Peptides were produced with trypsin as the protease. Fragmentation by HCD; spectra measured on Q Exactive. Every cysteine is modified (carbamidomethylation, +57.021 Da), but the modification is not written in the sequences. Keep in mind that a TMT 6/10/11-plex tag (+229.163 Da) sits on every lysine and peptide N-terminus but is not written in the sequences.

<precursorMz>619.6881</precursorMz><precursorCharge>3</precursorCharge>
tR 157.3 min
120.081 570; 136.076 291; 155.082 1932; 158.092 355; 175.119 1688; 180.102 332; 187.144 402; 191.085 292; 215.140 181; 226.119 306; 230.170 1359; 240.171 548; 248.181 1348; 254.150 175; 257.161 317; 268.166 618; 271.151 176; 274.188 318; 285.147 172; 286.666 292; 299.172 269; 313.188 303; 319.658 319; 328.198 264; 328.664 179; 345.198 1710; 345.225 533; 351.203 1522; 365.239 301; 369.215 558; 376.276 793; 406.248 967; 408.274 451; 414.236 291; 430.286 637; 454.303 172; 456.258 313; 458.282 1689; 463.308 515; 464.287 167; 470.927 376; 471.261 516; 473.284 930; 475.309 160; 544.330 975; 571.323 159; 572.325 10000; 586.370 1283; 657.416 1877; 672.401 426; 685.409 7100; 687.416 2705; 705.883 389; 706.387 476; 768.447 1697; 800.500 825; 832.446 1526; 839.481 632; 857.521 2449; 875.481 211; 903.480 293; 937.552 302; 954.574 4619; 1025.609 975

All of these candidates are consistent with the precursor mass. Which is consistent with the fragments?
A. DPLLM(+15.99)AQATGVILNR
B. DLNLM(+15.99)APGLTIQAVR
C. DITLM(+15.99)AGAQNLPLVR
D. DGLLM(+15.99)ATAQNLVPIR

Which one? B, DLNLM(+15.99)APGLTIQAVR.

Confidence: 0.99
Fragment matches:
int(PG)	155.082
y1-NH3	158.092
y1	175.119
int(LT-CO)	187.144
int(LT)	215.140
int(APG)	226.119
tag ion	230.170
y2-NH3	257.161
int(PGL)	268.166
y2	274.188
int(QAV)	299.172
int(IQA)	313.188
y3-NH3	328.198
b1	345.198
y3	345.225
int(PGLT)	369.215
int(TIQA)	414.236
a2	430.286
y4-NH3	456.258
b2	458.282
y4	473.284
a3	544.330
b3	572.325
y5	586.370
a4	657.416
b4	685.409
y6	687.416
b5-CH4SO	768.447
y7	800.500
b5	832.446
b6-CH4SO	839.481
y8	857.521
b6	903.480
y9-NH3	937.552
y9	954.574
y10	1025.609